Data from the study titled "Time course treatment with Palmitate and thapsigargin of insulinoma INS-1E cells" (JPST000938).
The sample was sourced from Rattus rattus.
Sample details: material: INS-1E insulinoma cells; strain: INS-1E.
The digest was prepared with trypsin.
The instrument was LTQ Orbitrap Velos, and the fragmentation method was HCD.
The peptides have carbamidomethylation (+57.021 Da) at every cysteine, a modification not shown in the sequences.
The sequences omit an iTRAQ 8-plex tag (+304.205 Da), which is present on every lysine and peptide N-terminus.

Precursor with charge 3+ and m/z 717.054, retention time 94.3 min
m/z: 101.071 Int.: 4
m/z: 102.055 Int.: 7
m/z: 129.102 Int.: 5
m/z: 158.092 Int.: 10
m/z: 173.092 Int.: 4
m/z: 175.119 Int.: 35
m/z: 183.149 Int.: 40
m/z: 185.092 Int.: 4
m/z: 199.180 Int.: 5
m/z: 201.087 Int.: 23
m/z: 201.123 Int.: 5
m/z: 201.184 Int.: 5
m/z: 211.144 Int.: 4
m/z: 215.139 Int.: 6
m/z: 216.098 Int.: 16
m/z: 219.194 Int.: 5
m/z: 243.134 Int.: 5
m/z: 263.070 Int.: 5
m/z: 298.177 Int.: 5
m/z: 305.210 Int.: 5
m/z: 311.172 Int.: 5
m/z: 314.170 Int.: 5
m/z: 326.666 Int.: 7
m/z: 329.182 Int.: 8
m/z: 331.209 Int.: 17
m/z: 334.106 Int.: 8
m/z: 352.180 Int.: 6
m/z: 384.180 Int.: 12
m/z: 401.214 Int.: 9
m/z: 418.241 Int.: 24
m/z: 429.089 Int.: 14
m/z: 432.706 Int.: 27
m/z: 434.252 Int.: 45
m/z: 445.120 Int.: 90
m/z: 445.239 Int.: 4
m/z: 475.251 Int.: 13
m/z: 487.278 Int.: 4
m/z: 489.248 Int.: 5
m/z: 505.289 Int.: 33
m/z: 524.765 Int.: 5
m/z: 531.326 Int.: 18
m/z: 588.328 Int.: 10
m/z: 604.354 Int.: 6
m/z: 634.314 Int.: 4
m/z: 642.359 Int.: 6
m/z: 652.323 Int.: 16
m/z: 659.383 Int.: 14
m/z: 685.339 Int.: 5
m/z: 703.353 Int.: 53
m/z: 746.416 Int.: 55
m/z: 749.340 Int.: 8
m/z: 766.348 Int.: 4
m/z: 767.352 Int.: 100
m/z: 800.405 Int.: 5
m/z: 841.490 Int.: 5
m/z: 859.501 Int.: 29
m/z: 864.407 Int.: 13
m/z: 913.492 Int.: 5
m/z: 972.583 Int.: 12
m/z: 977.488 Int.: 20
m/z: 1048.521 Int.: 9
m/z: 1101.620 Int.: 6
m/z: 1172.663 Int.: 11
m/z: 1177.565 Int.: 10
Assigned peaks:
| m/z | ion |
|---|---|
| 175.119 | y1 |
| 331.209 | y3 |
| 418.241 | y4 |
| 531.326 | y5 |
| 659.383 | y6 |
| 746.416 | y7 |
| 859.501 | y8 |
| 972.583 | y9 |
| 1101.620 | y10 |
| 1172.663 | y11 |
| 434.252 | b1 |
| 505.289 | b2 |
| 652.323 | b3 |
| 767.352 | b4 |
| 864.407 | b5 |
| 977.488 | b6 |
| 1048.521 | b7 |
| 1177.565 | b8 |
| 158.092 | y1-NH3 |
| 401.214 | y4-NH3 |
| 642.359 | y6-NH3 |
| 841.490 | y8-H2O |
| 487.278 | b2-H2O |
| 588.328 | b3-CH4SO |
| 634.314 | b3-H2O |
| 703.353 | b4-CH4SO |
| 749.340 | b4-H2O |
| 800.405 | b5-CH4SO |
| 913.492 | b6-CH4SO |
| 173.092 | internal AE-CO |
| 183.149 | internal PI-CO |
| 201.087 | internal AE |
| 201.123 | internal LS |
| 211.144 | internal PI |
| 215.139 | internal EL-CO |
| 216.098 | internal SQ |
| 243.134 | internal EL |
| 263.070 | internal M[Oxidation]D |
| 311.172 | internal LSQ-H2O |
| 314.170 | internal IAE |
| 329.182 | internal LSQ |
| 334.106 | internal AM[Oxidation]D |
| 101.071 | Q immonium |
| 102.055 | E immonium |
| 305.210 | cleaved tag |
Putative peptide: EAM[Oxidation]DPIAELLSQLSGVR
Confidence in the match: 99%
Could also be: none
Monoisotopic mass: 2148.1403 Da
Intensity explained: 76%
Backbone bonds with an ion: 15 of 16